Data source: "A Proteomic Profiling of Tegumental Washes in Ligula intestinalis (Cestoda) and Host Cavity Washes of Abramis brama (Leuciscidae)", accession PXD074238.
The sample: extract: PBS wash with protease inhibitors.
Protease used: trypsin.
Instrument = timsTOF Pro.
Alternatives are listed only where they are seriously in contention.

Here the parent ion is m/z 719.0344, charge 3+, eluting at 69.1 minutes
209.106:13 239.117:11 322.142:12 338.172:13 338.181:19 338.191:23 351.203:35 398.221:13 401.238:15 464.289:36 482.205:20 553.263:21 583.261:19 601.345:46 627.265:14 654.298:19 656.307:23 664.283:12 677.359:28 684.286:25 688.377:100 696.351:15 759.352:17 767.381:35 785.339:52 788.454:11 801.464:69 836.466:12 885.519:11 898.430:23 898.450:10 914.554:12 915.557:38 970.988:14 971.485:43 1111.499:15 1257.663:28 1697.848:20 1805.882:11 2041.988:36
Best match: not identified